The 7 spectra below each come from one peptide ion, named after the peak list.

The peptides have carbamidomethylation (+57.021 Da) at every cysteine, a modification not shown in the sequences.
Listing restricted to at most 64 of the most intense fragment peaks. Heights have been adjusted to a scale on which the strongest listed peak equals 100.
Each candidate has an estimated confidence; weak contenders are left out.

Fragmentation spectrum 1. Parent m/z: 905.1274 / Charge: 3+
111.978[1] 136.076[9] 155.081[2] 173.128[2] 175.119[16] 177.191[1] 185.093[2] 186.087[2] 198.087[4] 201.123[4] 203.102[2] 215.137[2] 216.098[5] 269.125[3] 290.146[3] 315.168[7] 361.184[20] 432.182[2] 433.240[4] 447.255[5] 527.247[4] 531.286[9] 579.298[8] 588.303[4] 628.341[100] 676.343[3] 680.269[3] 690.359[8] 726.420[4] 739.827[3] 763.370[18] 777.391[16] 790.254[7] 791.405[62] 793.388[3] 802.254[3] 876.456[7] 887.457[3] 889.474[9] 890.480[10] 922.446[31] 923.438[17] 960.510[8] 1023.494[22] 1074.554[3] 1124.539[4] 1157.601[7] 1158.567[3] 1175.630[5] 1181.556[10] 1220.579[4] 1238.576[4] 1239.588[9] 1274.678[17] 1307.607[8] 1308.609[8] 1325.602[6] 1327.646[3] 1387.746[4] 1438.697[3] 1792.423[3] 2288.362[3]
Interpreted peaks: 136.076: immonium Y; 155.081: int. PG; 175.119: y1; 186.087: int. AN; 198.087: int. NT-H2O; 201.123: a2; 216.098: int. NT; 290.146: y2; 315.168: int. NTV; 361.184: y3; 531.286: y5; 628.341: b5; 791.405: y7; 887.457: b7-NH3; 922.446: y8; 1023.494: y9
Proposed peptide: DIRKDLYANTVLSGGSTMYPGIADR (good)
Mass error: +2.3 ppm
Intensity explained: 53%
Source protein: Beta-actin-like protein 2 (ACTBL2, Q562R1)
Stretches of unproven order: D1-D5, L6-S16, Y19-P20, G21-I22

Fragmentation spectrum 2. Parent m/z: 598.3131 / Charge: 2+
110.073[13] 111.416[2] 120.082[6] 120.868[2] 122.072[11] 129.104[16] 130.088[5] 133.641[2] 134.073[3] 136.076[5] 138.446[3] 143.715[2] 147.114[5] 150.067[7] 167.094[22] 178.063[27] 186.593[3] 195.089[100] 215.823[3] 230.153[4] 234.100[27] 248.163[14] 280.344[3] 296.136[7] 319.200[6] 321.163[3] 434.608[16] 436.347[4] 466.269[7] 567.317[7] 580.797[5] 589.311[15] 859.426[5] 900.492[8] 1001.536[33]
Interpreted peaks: 110.073: immonium H; 120.082: immonium F; 129.104: y1-H2O; 130.088: y1-NH3; 136.076: immonium Y; 147.114: y1; 167.094: a2; 195.089: b2; 230.153: y2-H2O; 248.163: y2; 296.136: b3; 319.200: y3; 466.269: y4; 567.317: y5; 589.311: p-H2O²⁺; 900.492: y8; 1001.536: y9
Proposed peptide: GHTGYLTFATK (firm)
Mass error: +7.0 ppm
Intensity explained: 68%
Source protein: tRNA (adenine(58)-N(1))-methyltransferase catalytic subunit TRMT61A (TRMT61A, Q96FX7)
Stretches of unproven order: G1-H2, G4-L6

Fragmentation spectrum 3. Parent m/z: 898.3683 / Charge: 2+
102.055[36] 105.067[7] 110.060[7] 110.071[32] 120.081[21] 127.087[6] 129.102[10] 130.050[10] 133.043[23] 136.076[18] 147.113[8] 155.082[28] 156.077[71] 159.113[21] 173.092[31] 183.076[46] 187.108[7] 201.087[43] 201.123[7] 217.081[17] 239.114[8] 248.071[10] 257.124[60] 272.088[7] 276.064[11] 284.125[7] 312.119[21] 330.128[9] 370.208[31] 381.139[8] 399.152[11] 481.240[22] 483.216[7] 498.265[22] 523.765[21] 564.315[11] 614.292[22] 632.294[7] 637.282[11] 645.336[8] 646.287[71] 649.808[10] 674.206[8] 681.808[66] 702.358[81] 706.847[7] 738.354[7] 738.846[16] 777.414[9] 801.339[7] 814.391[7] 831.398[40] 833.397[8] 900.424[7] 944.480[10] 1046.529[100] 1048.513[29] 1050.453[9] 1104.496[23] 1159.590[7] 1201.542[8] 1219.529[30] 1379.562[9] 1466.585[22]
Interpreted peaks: 102.055: a1; 110.071: immonium H; 120.081: immonium F; 133.043: immonium C(cam); 156.077: y1; 173.092: a2; 183.076: b2-H2O; 201.087: b2; 217.081: int. ES; 239.114: y2-H2O; 248.071: int. SC; 257.124: y2; 276.064: int. CD; 312.119: b3-H2O; 330.128: b3; 370.208: y3; 399.152: b4-H2O; 481.240: y4-NH3; 498.265: y4; 645.336: y5; 674.206: b6-H2O; 702.358: y6; 831.398: y7; 944.480: y8; 1104.496: y9; 1201.542: y10-H2O; 1219.529: y10; 1379.562: y11; 1466.585: y12
Proposed peptide: EAESCDCLQ(deam)GFQLTH (firm)
Mass error: +1.8 ppm
Intensity explained: 56%
Stretches of unproven order: E1-A2

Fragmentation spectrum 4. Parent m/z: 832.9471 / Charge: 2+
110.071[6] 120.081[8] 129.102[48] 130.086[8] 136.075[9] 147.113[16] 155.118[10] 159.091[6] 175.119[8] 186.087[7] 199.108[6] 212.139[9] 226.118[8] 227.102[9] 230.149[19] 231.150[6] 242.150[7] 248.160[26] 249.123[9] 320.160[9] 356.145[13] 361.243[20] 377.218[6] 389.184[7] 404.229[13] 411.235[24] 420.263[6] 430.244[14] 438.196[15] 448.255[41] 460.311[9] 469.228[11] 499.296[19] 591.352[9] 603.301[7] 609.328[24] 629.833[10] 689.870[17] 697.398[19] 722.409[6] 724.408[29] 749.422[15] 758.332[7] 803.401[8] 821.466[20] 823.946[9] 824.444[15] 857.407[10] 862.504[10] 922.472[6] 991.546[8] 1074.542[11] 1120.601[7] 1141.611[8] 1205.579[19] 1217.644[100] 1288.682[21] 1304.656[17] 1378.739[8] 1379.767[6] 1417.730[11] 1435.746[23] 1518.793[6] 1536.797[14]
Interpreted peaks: 120.081: immonium F; 129.102: y1-H2O; 130.086: y1-NH3; 147.113: y1; 199.108: int. PE-CO; 212.139: b2-H2O; 227.102: int. PE; 230.149: b2; 248.160: y2; 249.123: int. TF; 320.160: int. TFA; 356.145: int. PEE; 361.243: y3; 377.218: b3; 389.184: int. SAMV; 420.263: a4; 430.244: b4-H2O; 448.255: b4; 460.311: y4; 469.228: int. PEEI; 591.352: y5; 603.301: b11²⁺; 609.328: y11²⁺; 749.422: y7; 803.401: b7; 823.946: p-H2O²⁺; 824.444: p-NH3²⁺; 862.504: y8; 991.546: y9; 1074.542: b10; 1120.601: y10; 1205.579: b11; 1217.644: y11; 1288.682: y12; 1304.656: b12; 1417.730: b13; 1435.746: y13; 1518.793: b14; 1536.797: y14
Proposed peptide: KTFAPEEISAMVLTK (firm)
Mass error: -3.5 ppm
Intensity explained: 69%
Source protein: Endoplasmic reticulum chaperone BiP (HSPA5, P11021)
Stretches of unproven order: S9-A10

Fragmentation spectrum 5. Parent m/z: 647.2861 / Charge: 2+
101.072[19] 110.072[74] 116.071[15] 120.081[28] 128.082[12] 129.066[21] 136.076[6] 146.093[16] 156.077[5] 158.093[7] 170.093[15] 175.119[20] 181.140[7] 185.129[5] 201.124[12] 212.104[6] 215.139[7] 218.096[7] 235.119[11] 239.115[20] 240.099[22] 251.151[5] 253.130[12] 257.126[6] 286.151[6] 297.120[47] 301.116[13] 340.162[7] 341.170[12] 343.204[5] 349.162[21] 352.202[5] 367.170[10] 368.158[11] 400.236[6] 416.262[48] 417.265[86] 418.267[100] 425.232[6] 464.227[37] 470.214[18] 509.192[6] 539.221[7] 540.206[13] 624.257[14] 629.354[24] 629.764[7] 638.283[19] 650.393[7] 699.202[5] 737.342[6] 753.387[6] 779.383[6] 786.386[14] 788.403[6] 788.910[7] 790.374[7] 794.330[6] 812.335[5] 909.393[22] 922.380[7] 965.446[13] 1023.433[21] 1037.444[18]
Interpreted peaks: 101.072: a1; 110.072: immonium H; 116.071: y1; 235.119: y2-H2O; 239.115: b2-H2O; 240.099: b2-NH3; 253.130: y2; 257.126: b2; 286.151: a3; 297.120: b3-NH3; 301.116: int. GAGD; 349.162: y3-H2O; 367.170: y3; 368.158: b4-NH3; 464.227: y4; 509.192: int. CPNH; 539.221: b6-H2O; 540.206: b6-NH3; 624.257: y5; 638.283: p-H2O²⁺; 737.342: y6; 812.335: b8-H2O; 909.393: y8; 1023.433: b10-H2O; 1037.444: y10
Proposed peptide: QQGAGDLCPNHP (firm)
Mass error: +0.7 ppm
Intensity explained: 44%
Source protein: Ubiquitin-like modifier-activating enzyme ATG7 (ATG7, O95352)
Stretches of unproven order: G3-A4, G5-D6

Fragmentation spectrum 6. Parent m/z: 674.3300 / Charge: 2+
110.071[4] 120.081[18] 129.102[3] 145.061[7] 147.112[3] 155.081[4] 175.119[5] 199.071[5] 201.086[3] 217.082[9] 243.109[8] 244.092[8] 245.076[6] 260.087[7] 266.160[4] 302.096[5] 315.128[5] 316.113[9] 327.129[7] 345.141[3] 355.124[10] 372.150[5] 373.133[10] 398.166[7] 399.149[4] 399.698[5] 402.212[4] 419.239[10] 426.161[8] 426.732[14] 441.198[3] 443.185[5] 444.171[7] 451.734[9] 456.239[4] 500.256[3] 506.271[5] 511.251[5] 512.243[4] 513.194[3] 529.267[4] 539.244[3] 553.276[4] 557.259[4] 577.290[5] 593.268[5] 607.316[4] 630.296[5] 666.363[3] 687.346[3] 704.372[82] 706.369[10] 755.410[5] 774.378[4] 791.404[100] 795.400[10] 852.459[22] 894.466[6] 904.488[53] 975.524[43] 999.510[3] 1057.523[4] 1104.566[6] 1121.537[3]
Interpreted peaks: 120.081: immonium F; 175.119: y1; 201.086: int. EA; 217.082: int. N(deam)E-CO; 244.092: b3; 245.076: int. N(deam)E; 302.096: int. GN(deam)E; 316.113: int. N(deam)EA; 345.141: a4; 355.124: b4-H2O; 373.133: b4; 402.212: y3-NH3; 419.239: y3; 426.161: b5-H2O; 444.171: b5; 506.271: y4; 539.244: b6-H2O; 557.259: b6; 607.316: y5; 630.296: y12-NH3²⁺; 687.346: y6-NH3; 704.372: y6; 774.378: y7-NH3; 791.404: y7; 904.488: y8; 975.524: y9; 1104.566: y10
Proposed peptide: AGN(deam)EALSPTSPFR (firm)
Mass error: -0.9 ppm
Intensity explained: 67%
Source protein: Proline and serine-rich protein 2 (PROSER2, Q86WR7)
Stretches of unproven order: A1-N3, P11-F12

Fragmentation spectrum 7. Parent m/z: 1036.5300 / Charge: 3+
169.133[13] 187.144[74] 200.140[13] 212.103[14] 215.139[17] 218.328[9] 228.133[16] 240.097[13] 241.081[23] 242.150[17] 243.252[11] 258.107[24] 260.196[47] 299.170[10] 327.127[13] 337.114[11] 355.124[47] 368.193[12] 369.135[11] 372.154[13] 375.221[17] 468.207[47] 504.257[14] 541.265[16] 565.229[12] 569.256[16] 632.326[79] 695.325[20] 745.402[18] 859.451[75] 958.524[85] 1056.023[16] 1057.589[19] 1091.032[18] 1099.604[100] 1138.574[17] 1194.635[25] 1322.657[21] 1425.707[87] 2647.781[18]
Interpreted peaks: 200.140: int. NL-CO; 228.133: int. NL; 240.097: int. QE-H2O; 242.150: int. IQ; 258.107: int. QE; 260.196: y2; 299.170: int. NLA; 368.193: b3-H2O; 375.221: y3; 504.257: y4; 632.326: y6; 745.402: y7; 859.451: y8; 958.524: y9; 1057.589: y10; 1194.635: y11; 1425.707: b13
Proposed peptide: (carb)-TIQENLNLALNSASAIGCHVVNIGAEDLK (good)
Mass error: -1.1 ppm
Intensity explained: 51%
Source protein: Plastin-2 (LCP1, P13796)
Stretches of unproven order: T1-A13, S14-C18, G24-A25, L28-K29

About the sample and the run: Source species: Homo sapiens. Fragmented using HCD.